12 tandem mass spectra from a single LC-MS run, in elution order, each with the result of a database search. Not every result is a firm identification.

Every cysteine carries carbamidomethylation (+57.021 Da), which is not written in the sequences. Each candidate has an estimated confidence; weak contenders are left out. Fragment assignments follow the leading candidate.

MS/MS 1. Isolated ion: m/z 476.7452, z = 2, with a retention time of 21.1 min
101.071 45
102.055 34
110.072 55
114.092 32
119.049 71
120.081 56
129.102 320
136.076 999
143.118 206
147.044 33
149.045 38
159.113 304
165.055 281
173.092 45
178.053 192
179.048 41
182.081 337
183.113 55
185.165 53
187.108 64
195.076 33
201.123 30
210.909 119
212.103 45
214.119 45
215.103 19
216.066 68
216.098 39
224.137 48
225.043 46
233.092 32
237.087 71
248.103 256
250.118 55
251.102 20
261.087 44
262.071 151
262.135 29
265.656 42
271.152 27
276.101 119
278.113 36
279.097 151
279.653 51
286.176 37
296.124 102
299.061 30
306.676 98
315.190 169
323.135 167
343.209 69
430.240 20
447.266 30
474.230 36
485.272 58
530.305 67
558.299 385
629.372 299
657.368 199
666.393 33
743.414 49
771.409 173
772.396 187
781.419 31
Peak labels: [(182.08, "y1 +Y"), (296.12, "y2 +N"), (187.11, "b2 +SV"), (343.21, "b3 +R"), (430.24, "b4 +S"), (558.30, "b5 +Q"), (279.65, "b5(2+)"), (657.37, "b6 +V"), (771.41, "b7 +N"), (278.11, "y2-H2O"), (279.10, "y2-NH3"), (159.11, "a2"), (530.31, "a5"), (629.37, "a6"), (743.41, "a7"), (214.12, "internal-VN"), (216.10, "internal-SQ"), (101.07, "immonium Q"), (136.08, "immonium Y")]
Candidate: SVRSQVNY
Confidence in the match: 95%
Calculated mass: 951.4774 Da
Order not fixed by the main ion series: S1-V2

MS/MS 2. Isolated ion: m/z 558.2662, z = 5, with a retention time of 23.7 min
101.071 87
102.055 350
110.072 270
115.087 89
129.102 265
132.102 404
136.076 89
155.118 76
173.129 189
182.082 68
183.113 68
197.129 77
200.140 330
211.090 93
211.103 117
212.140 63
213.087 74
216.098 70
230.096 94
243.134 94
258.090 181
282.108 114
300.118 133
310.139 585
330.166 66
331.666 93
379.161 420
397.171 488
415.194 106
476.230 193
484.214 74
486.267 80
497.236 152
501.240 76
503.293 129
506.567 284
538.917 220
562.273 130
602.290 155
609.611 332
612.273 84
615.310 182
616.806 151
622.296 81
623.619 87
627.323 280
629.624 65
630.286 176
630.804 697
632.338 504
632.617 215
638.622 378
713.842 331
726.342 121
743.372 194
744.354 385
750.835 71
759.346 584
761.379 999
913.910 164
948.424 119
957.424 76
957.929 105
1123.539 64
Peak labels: [(132.10, "y1 +L"), (503.29, "y4 +RSQ"), (632.34, "y5 +E"), (761.38, "y6 +E"), (627.32, "b5"), (1123.54, "b9"), (562.27, "b9(2+)"), (630.80, "b10(2+) +H"), (759.35, "b12(2+) +PC"), (506.57, "b12(3+)"), (538.92, "b13(3+) +P"), (913.91, "b15(2+) +PD"), (609.61, "b15(3+)"), (957.42, "b16(2+) +S"), (638.62, "b16(3+)"), (243.13, "y2-NH3"), (330.17, "y3-NH3"), (486.27, "y4-NH3"), (615.31, "y5-NH3"), (743.37, "y6-H2O"), (744.35, "y6-NH3"), (622.30, "b10-NH3(2+)"), (750.84, "b12-NH3(2+)"), (948.42, "b16-H2O(2+)"), (200.14, "a2"), (213.09, "internal-PD"), (216.10, "internal-SQ"), (230.10, "internal-PC-CO"), (258.09, "internal-PC"), (282.11, "internal-PDS-H2O"), (300.12, "internal-PDS"), (310.14, "internal-PPD"), (397.17, "internal-PPDS"), (415.19, "internal-EER"), (501.24, "internal-ERSQ"), (101.07, "immonium Q"), (102.06, "immonium E"), (110.07, "immonium H"), (957.93, "b16(2+)+i")]
Candidate: NLQRDCKAHHPCPPDSIEERSQL
Confidence in the match: 99%
Calculated mass: 2786.2977 Da
Order not fixed by the main ion series: N1-D5, C6-H9, P11-C12, P14-D15, R20-Q22

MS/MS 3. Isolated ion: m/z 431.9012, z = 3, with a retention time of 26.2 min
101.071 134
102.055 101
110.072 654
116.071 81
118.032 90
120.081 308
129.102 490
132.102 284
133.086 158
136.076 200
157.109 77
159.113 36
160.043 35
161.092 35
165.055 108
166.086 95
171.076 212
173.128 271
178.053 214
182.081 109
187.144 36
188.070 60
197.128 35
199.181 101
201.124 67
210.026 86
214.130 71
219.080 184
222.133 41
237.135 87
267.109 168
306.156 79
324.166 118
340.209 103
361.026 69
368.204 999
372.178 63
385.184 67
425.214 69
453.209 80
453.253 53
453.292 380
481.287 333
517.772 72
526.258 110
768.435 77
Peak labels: [(132.10, "y1 +L"), (526.26, "y4 +HEQ"), (214.13, "b2 +RG"), (368.20, "b4 +PG"), (481.29, "b5 +I"), (768.44, "b8 +TSV"), (453.25, "b9(2+) +H"), (517.77, "b10(2+) +E"), (372.18, "y3-NH3"), (340.21, "a4"), (453.29, "a5"), (306.16, "internal-SVH-H2O"), (324.17, "internal-SVH"), (425.21, "internal-TSVH"), (453.21, "internal-SVHE"), (101.07, "immonium Q"), (102.06, "immonium E"), (110.07, "immonium H")]
Candidate: RGPGITSVHEQL
Confidence in the match: 98%
Calculated mass: 1292.6837 Da
Order not fixed by the main ion series: R1-G2, P3-G4, T6-V8

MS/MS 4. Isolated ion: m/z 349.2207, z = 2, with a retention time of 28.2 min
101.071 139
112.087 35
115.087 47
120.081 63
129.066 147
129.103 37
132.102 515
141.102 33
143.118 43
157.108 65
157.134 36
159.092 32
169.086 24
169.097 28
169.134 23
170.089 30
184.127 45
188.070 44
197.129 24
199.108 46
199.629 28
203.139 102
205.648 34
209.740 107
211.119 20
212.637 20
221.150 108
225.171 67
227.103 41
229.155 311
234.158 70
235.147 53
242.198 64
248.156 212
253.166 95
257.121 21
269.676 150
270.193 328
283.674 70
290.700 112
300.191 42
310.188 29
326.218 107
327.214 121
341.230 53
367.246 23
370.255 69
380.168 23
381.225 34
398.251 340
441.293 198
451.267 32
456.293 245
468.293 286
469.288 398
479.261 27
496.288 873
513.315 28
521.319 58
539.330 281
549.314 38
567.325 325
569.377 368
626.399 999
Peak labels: [(132.10, "y1 +L"), (229.16, "y2 +P"), (300.19, "y3 +A"), (456.29, "y4 +R"), (569.38, "y5 +L"), (626.40, "y6 +G"), (129.07, "b2 +AG"), (398.25, "b4 +LR"), (199.63, "b4(2+)"), (469.29, "b5 +A"), (235.15, "b5(2+)"), (283.67, "b6(2+) +P"), (381.23, "b4-NH3"), (549.31, "b6-NH3"), (101.07, "a2"), (370.26, "a4"), (441.29, "a5"), (141.10, "internal-AP-CO"), (169.10, "internal-AP"), (242.20, "internal-LR-CO"), (270.19, "internal-LR"), (327.21, "internal-GLR"), (341.23, "internal-LRA"), (112.09, "immonium R-NH3")]
Candidate: AGLRAPL
Confidence in the match: 90%
Calculated mass: 696.4283 Da
Order not fixed by the main ion series: none

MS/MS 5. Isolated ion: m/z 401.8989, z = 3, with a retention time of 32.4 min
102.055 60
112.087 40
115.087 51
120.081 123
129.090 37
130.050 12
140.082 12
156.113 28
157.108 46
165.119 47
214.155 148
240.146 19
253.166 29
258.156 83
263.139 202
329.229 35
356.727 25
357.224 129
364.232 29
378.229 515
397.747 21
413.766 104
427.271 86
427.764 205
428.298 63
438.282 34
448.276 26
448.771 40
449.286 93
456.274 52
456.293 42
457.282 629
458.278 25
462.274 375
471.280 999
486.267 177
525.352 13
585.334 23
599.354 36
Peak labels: [(263.14, "y2 +PF"), (258.16, "b2 +RT"), (357.22, "b3 +V"), (486.27, "b4 +E"), (599.35, "b5 +I"), (378.23, "b6(2+) +R"), (427.76, "b7(2+) +V"), (471.28, "b8(2+) +S"), (240.15, "b2-H2O"), (462.27, "b8-H2O(2+)"), (329.23, "a3"), (456.29, "internal-IRVS"), (102.06, "immonium E"), (112.09, "immonium R-NH3"), (120.08, "immonium F")]
Candidate: RTVEIRVSPF
Confidence in the match: 98%
Calculated mass: 1202.6772 Da
Order not fixed by the main ion series: R1-T2, P9-F10

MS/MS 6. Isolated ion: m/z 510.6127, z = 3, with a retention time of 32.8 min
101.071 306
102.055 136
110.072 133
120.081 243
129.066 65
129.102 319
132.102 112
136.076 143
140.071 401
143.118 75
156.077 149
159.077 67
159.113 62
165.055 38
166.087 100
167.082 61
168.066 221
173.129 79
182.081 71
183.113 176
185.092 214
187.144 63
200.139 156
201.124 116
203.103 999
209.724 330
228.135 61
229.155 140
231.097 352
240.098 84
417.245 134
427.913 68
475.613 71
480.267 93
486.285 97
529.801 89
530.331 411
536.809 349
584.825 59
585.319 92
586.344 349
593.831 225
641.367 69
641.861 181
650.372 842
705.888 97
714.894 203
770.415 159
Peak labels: [(132.10, "y1 +L"), (417.25, "y3 +RE"), (530.33, "y4 +L"), (486.29, "y8(2+)"), (536.81, "y9(2+) +T"), (586.34, "y10(2+) +V"), (650.37, "y11(2+) +Q"), (714.89, "y12(2+) +E"), (231.10, "b2 +TE"), (641.37, "y11-H2O(2+)"), (641.86, "y11-NH3(2+)"), (705.89, "y12-H2O(2+)"), (203.10, "a2"), (159.08, "internal-TG"), (173.13, "internal-VT-CO"), (183.11, "internal-VT-H2O"), (200.14, "internal-QV-CO"), (201.12, "internal-VT"), (228.14, "internal-QV"), (101.07, "immonium Q"), (102.06, "immonium E")]
Candidate: TEQVTGIRDLREL
Confidence in the match: 99%
Calculated mass: 1528.8209 Da
Order not fixed by the main ion series: G6-D9, R11-E12

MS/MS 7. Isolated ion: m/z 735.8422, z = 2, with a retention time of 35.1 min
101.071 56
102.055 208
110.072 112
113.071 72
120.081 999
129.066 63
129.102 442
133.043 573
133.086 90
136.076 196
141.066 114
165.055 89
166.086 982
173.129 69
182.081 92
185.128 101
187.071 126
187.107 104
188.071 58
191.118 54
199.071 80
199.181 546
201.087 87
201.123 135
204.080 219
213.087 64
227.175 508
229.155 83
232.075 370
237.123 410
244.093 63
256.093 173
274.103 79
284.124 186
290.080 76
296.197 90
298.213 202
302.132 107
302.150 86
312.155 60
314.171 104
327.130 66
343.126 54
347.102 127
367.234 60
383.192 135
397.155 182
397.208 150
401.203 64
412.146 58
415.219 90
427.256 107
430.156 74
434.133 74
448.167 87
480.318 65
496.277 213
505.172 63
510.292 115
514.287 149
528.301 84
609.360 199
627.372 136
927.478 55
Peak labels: [(166.09, "y1 +F"), (237.12, "y2 +A"), (397.16, "y3 +C"), (227.18, "b2 +IL"), (298.21, "b3 +A"), (427.26, "b4 +E"), (528.30, "b5 +T"), (627.37, "b6 +V"), (510.29, "b5-H2O"), (609.36, "b6-H2O"), (927.48, "b10-H2O"), (199.18, "a2"), (173.13, "internal-TV-CO"), (185.13, "internal-LA"), (187.07, "internal-GE"), (187.11, "internal-VS"), (201.09, "internal-AE"), (201.12, "internal-TV"), (204.08, "internal-CA-CO"), (232.08, "internal-CA"), (256.09, "internal-SGE-H2O"), (274.10, "internal-SGE"), (284.12, "internal-AET-H2O"), (290.08, "internal-EC"), (302.13, "internal-AET"), (314.17, "internal-LAE"), (347.10, "internal-GEC"), (401.20, "internal-AETV"), (415.22, "internal-LAET"), (434.13, "internal-SGEC"), (102.06, "immonium E"), (120.08, "immonium F"), (133.04, "immonium C(cam)")]
Candidate: ILAETVSSSGECAF
Confidence in the match: 99%
Calculated mass: 1469.6708 Da
Order not fixed by the main ion series: S7-E11

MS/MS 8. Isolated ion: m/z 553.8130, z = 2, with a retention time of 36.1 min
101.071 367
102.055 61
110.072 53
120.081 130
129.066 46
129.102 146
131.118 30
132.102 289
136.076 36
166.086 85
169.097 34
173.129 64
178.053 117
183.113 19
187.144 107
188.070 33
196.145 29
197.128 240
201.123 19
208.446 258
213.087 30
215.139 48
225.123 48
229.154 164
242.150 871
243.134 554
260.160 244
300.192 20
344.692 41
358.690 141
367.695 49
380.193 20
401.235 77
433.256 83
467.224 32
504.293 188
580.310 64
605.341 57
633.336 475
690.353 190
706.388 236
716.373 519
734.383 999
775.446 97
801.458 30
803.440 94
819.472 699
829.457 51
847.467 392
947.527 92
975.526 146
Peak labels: [(132.10, "y1 +L"), (260.16, "y2 +Q"), (433.26, "b3 +RYL"), (504.29, "b4 +A"), (633.34, "b5 +E"), (734.38, "b6 +T"), (367.70, "b6(2+)"), (847.47, "b7 +I"), (975.53, "b8 +Q"), (242.15, "y2-H2O"), (243.13, "y2-NH3"), (716.37, "b6-H2O"), (358.69, "b6-H2O(2+)"), (829.46, "b7-H2O"), (605.34, "a5"), (706.39, "a6"), (819.47, "a7"), (947.53, "a8"), (187.14, "internal-TI-CO"), (197.13, "internal-TI-H2O"), (215.14, "internal-TI"), (101.07, "immonium Q"), (102.06, "immonium E"), (136.08, "immonium Y")]
Candidate: RYLAETIQL
Confidence in the match: 95%
Calculated mass: 1105.6132 Da
Order not fixed by the main ion series: R1-L3

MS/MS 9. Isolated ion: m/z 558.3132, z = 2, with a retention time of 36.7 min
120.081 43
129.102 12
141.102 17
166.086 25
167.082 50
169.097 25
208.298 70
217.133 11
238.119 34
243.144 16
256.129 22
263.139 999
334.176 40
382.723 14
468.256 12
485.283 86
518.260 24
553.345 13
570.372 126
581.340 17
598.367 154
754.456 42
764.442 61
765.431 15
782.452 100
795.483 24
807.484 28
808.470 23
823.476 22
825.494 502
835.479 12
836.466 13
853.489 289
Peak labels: [(166.09, "y1 +F"), (263.14, "y2 +P"), (334.18, "y3 +A"), (518.26, "y5 +PS"), (485.28, "b4"), (598.37, "b5 +L"), (782.45, "b7 +PS"), (853.49, "b8 +A"), (468.26, "b4-NH3"), (581.34, "b5-NH3"), (764.44, "b7-H2O"), (765.43, "b7-NH3"), (382.72, "b7-H2O(2+)"), (835.48, "b8-H2O"), (836.47, "b8-NH3"), (570.37, "a5"), (754.46, "a7"), (825.49, "a8"), (141.10, "internal-AP-CO"), (169.10, "internal-AP"), (238.12, "internal-PSA-H2O"), (256.13, "internal-PSA"), (120.08, "immonium F")]
Candidate: RSIQLPSAPF
Confidence in the match: 99%
Calculated mass: 1114.6135 Da
Order not fixed by the main ion series: R1-Q4, P6-S7

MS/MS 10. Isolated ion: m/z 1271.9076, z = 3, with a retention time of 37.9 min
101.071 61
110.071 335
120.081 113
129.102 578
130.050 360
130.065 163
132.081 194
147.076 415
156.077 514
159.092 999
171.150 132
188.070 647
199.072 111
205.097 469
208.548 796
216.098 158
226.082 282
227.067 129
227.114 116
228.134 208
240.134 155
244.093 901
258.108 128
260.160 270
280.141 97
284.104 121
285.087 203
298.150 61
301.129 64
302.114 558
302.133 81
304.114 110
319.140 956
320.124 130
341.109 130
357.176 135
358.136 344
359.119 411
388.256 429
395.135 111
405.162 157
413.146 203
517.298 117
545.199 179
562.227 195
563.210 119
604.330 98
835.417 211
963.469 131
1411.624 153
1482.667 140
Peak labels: none made
Candidate: unknown

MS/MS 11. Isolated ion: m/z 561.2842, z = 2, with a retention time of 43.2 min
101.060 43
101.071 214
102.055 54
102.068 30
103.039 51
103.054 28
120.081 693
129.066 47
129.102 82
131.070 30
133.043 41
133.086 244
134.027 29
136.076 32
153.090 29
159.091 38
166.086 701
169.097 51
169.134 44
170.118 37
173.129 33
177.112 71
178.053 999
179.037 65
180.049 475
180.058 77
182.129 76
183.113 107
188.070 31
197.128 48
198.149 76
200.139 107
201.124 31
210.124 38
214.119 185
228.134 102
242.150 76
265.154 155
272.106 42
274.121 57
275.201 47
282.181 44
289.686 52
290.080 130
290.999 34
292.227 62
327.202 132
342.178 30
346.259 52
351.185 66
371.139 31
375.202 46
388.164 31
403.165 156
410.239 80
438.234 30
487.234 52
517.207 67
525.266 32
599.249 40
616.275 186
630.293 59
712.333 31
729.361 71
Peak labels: [(166.09, "y1 +F"), (265.15, "y2 +V"), (214.12, "b2 +VN"), (327.20, "b3 +L"), (487.23, "b4 +C"), (616.28, "b5 +E"), (729.36, "b6 +I"), (375.20, "y3-H2O"), (599.25, "b5-NH3"), (712.33, "b6-NH3"), (388.16, "internal-NLC"), (403.17, "internal-LCE"), (517.21, "internal-NLCE"), (101.07, "immonium Q"), (102.06, "immonium E"), (120.08, "immonium F"), (133.04, "immonium C(cam)")]
Candidate: VNLCEIQVF
Confidence in the match: 98%
Calculated mass: 1120.5587 Da
Order not fixed by the main ion series: V1-N2

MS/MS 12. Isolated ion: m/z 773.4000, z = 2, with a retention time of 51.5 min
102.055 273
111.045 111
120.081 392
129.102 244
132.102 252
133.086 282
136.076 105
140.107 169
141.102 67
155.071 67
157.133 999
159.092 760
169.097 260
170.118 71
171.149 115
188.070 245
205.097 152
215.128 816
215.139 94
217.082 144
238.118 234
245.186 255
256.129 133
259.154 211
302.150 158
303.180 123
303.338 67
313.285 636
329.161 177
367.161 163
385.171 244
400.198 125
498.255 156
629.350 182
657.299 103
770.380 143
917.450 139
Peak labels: [(132.10, "y1 +L"), (245.19, "y2 +L"), (629.35, "y6"), (329.16, "b3 +AAW"), (400.20, "b4 +A"), (657.30, "b7 +EAG"), (770.38, "b8 +L"), (917.45, "b9 +F"), (238.12, "internal-PAS-H2O"), (256.13, "internal-PAS"), (385.17, "internal-PASE"), (498.26, "internal-PASEL"), (102.06, "immonium E"), (120.08, "immonium F"), (159.09, "immonium W")]
Candidate: AAWAEAGLFPASELL
Confidence in the match: 99%
Calculated mass: 1544.7875 Da
Order not fixed by the main ion series: A1-W3, E5-G7, P10-E13

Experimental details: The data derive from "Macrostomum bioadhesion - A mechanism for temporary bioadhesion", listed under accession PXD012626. The sample was prepared from Macrostomum lignano. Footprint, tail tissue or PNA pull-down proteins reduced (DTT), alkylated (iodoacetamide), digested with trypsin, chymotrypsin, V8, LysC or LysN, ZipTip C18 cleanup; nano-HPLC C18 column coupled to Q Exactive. Conditions of this sample: strain: DV1; material: adhesive footprints. Cleavage enzyme: chymotrypsin. The instrument was Q Exactive, and the fragmentation method was HCD.